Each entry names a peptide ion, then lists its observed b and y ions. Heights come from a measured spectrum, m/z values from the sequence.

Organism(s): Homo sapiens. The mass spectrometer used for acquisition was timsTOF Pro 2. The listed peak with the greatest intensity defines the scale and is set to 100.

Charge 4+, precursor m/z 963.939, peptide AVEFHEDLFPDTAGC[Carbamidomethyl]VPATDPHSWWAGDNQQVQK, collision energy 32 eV
  544.756 (46) [b(9)++]
  701.320 (37) [b(12)++]
  736.838 (32) [b(13)++]
  765.349 (31) [b(14)++]
  840.898 (27) [y(14)++]
  845.364 (10) [b(15)++]
  894.898 (40) [b(16)++]
  898.411 (51) [y(15)++]
  916.448 (14) [y(8)]
  941.436 (17) [b(8)]
  1032.980 (100) [y(18)++]
  1082.514 (35) [y(19)++]
  1088.505 (30) [b(9)]
  1162.529 (17) [y(20)++]
  1173.565 (18) [y(10)]
  1191.040 (42) [y(21)++]
  1689.721 (3) [b(15)]

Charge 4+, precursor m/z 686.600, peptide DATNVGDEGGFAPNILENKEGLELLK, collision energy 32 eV
  260.197 (37) [y(2)]
  373.281 (27) [y(3)]
  501.230 (34) [b(5)]
  643.372 (45) [y(11)++]
  672.429 (51) [y(6)]
  756.935 (26) [y(13)++]
  801.472 (51) [y(7)]
  802.321 (13) [b(8)]
  805.462 (53) [y(14)++]
  840.980 (100) [y(15)++]
  859.343 (18) [b(9)]
  914.514 (42) [y(16)++]
  916.364 (30) [b(10)]
  943.025 (38) [y(17)++]
  971.536 (37) [y(18)++]
  971.961 (34) [b(19)++]
  1043.609 (35) [y(9)]
  1063.433 (38) [b(11)]
  1093.571 (37) [y(20)++]
  1122.081 (42) [y(21)++]
  1134.470 (20) [b(12)]
  1172.652 (31) [y(10)]
  1398.820 (29) [y(12)]

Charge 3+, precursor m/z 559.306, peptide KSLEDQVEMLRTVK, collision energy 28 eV
  400.711 (99) [b(7)++]
  438.752 (84) [y(7)++]
  488.286 (64) [y(8)++]
  503.330 (100) [y(4)]
  573.288 (76) [b(5)]
  609.829 (84) [y(10)++]
  616.414 (49) [y(5)]
  665.345 (59) [b(11)++]
  701.346 (39) [b(6)]
  715.869 (69) [b(12)++]
  730.893 (40) [y(12)++]
  747.455 (57) [y(6)]
  765.403 (16) [b(13)++]
  774.409 (91) [y(13)++]
  800.415 (6) [b(7)]
  876.497 (99) [y(7)]
  929.457 (41) [b(8)]
  975.566 (51) [y(8)]
  1103.624 (37) [y(9)]
  1173.582 (68) [b(10)]
  1218.651 (82) [y(10)]

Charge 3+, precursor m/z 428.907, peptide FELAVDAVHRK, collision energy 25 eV
  277.118 (33) [b(2)]
  303.214 (43) [y(2)]
  363.206 (84) [y(6)++]
  390.202 (44) [b(3)]
  412.741 (53) [y(7)++]
  440.273 (58) [y(3)]
  448.259 (100) [y(8)++]
  461.239 (41) [b(4)]
  504.801 (68) [y(9)++]
  539.341 (80) [y(4)]
  560.308 (78) [b(5)]
  569.322 (54) [y(10)++]
  569.804 (58) [b(10)++]
  610.378 (82) [y(5)]
  675.335 (38) [b(6)]
  725.405 (70) [y(6)]
  824.474 (62) [y(7)]
  895.511 (54) [y(8)]

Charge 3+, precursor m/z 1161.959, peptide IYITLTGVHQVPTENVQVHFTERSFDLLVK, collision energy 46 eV
  390.239 (96) [b(3)]
  472.349 (100) [y(4)]
  491.286 (51) [b(4)]
  587.376 (55) [y(5)]
  705.418 (56) [b(6)]
  977.578 (37) [y(8)]
  1081.566 (60) [y(18)++]
  1130.092 (39) [y(19)++]
  1225.694 (51) [b(11)]
  1243.656 (46) [y(21)++]
  1312.185 (46) [y(22)++]
  1322.747 (6) [b(12)]
  1440.754 (52) [y(25)++]
  1506.764 (61) [b(26)++]

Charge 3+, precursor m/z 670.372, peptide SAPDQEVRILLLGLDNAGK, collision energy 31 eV
  389.214 (14) [y(4)]
  442.217 (20) [b(8)++]
  450.761 (22) [y(9)++]
  498.759 (25) [b(9)++]
  504.241 (11) [y(5)]
  555.301 (30) [b(10)++]
  611.843 (27) [b(11)++]
  617.325 (11) [y(6)]
  628.257 (16) [b(6)]
  674.347 (100) [y(7)]
  691.430 (25) [y(13)++]
  727.326 (15) [b(7)]
  755.951 (35) [y(14)++]
  787.431 (28) [y(8)]
  819.981 (19) [y(15)++]
  877.494 (39) [y(16)++]
  883.427 (4) [b(8)]
  900.515 (44) [y(9)]
  926.020 (36) [y(17)++]
  961.539 (10) [y(18)++]
  996.511 (12) [b(9)]
  1013.599 (12) [y(10)]
  1109.595 (8) [b(10)]
  1222.679 (2) [b(11)]

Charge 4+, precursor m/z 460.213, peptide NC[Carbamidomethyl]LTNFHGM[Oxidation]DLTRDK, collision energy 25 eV
  418.241 (42) [y(3)]
  519.289 (58) [y(4)]
  544.761 (81) [y(9)++]
  618.296 (100) [y(10)++]
  632.373 (61) [y(5)]
  675.317 (76) [y(11)++]
  725.841 (71) [y(12)++]
  747.400 (66) [y(6)]
  951.456 (54) [y(8)]
  1088.515 (43) [y(9)]

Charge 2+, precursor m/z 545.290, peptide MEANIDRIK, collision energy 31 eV
  261.090 (79) [b(2)]
  332.127 (88) [b(3)]
  416.298 (67) [y(3)]
  446.170 (48) [b(4)]
  531.325 (93) [y(4)]
  644.409 (68) [y(5)]
  758.452 (67) [y(6)]
  829.489 (100) [y(7)]
  830.383 (60) [b(7)]
  943.467 (23) [b(8)]
  958.532 (39) [y(8)]

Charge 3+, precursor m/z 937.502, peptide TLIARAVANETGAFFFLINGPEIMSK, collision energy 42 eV
  234.145 (30) [y(2)]
  328.223 (14) [b(3)]
  365.185 (30) [y(3)]
  399.260 (17) [b(4)]
  478.269 (26) [y(4)]
  520.298 (23) [b(10)++]
  555.361 (14) [b(5)]
  570.822 (10) [b(11)++]
  599.333 (36) [b(12)++]
  607.312 (18) [y(5)]
  624.836 (13) [y(11)++]
  626.398 (2) [b(6)]
  634.852 (100) [b(13)++]
  698.371 (18) [y(12)++]
  704.365 (35) [y(6)]
  708.386 (88) [b(14)++]
  725.467 (24) [b(7)]
  761.386 (43) [y(7)]
  771.905 (13) [y(13)++]
  781.920 (41) [b(15)++]
  796.504 (16) [b(8)]
  855.454 (11) [b(16)++]
  875.429 (68) [y(8)]
  886.458 (26) [y(16)++]
  910.547 (13) [b(9)]
  911.996 (12) [b(17)++]
  968.538 (20) [b(18)++]
  988.513 (93) [y(9)]
  1039.589 (14) [b(10)]
  1054.070 (20) [b(20)++]
  1101.597 (19) [y(10)]
  1102.597 (40) [b(21)++]
  1128.572 (5) [y(21)++]
  1140.637 (16) [b(11)]
  1167.118 (18) [b(22)++]
  1197.659 (11) [b(12)]
  1206.623 (12) [y(22)++]
  1223.660 (20) [b(23)++]
  1248.666 (4) [y(11)]
  1268.696 (11) [b(13)]
  1395.734 (20) [y(12)]
  1415.764 (10) [b(14)]
  1542.802 (6) [y(13)]
  1562.833 (9) [b(15)]
  1670.861 (11) [y(15)]

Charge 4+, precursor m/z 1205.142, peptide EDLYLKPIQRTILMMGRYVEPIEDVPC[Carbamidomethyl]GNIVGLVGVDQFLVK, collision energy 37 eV
  506.334 (80) [y(4)]
  634.392 (43) [y(5)]
  749.419 (60) [y(6)]
  848.488 (84) [y(7)]
  905.509 (81) [y(8)]
  907.995 (100) [y(17)++]
  1004.578 (35) [y(9)]
  1079.564 (85) [y(20)++]
  1117.662 (33) [y(10)]
  1174.683 (22) [y(11)]
  1273.751 (39) [y(12)]
  1357.747 (92) [b(11)]
  1500.878 (19) [y(14)]

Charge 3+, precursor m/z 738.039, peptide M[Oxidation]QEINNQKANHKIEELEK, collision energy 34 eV
  570.306 (74) [y(9)++]
  726.854 (100) [b(12)++]
  790.923 (43) [y(13)++]
  847.918 (46) [b(14)++]
  847.945 (32) [y(14)++]
  904.487 (48) [y(15)++]
  968.981 (87) [b(16)++]
  969.008 (72) [y(16)++]
  1033.037 (62) [y(17)++]
  1033.502 (38) [b(17)++]
  1324.606 (15) [b(11)]

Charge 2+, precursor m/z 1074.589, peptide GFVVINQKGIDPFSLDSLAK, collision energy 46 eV
  403.234 (81) [b(4)]
  418.266 (100) [y(4)]
  516.318 (41) [b(5)]
  533.293 (29) [y(5)]
  733.409 (34) [y(7)]
  758.420 (67) [b(7)]
  886.515 (55) [b(8)]
  943.536 (23) [b(9)]
  977.530 (41) [y(9)]
  1056.620 (54) [b(10)]
  1092.557 (63) [y(10)]
  1171.647 (15) [b(11)]
  1262.663 (48) [y(12)]
  1390.758 (28) [y(13)]

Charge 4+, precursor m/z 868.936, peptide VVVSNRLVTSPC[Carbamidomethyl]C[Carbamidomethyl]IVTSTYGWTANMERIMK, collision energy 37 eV
  298.213 (23) [b(3)]
  384.740 (14) [b(7)++]
  385.245 (15) [b(4)]
  391.237 (8) [y(3)]
  434.274 (13) [b(8)++]
  484.798 (24) [b(9)++]
  499.287 (10) [b(5)]
  528.314 (14) [b(10)++]
  547.278 (20) [y(9)++]
  547.338 (21) [y(4)]
  576.840 (10) [b(11)++]
  640.318 (9) [y(10)++]
  655.389 (19) [b(6)]
  656.856 (15) [b(12)++]
  668.829 (11) [y(11)++]
  676.381 (12) [y(5)]
  736.871 (11) [b(13)++]
  750.360 (12) [y(12)++]
  768.473 (19) [b(7)]
  793.413 (13) [b(14)++]
  800.884 (23) [y(13)++]
  807.422 (8) [y(6)]
  842.947 (10) [b(15)++]
  844.400 (28) [y(14)++]
  867.541 (38) [b(8)]
  893.471 (9) [b(16)++]
  894.924 (71) [y(15)++]
  921.464 (5) [y(7)]
  944.458 (100) [y(16)++]
  968.589 (37) [b(9)]
  987.511 (6) [b(18)++]
  992.502 (10) [y(8)]
  1001.000 (33) [y(17)++]
  1055.621 (97) [b(10)]
  1081.016 (46) [y(18)++]
  1093.549 (28) [y(9)]
  1161.031 (15) [y(19)++]
  1209.557 (49) [y(20)++]
  1253.073 (15) [y(21)++]
  1303.597 (17) [y(22)++]
  1312.704 (9) [b(12)]
  1336.650 (6) [y(11)]
  1353.131 (7) [y(23)++]
  1472.735 (6) [b(13)]
  1487.724 (1) [y(25)++]
  1499.713 (6) [y(12)]
  1585.819 (5) [b(14)]
  1600.761 (4) [y(13)]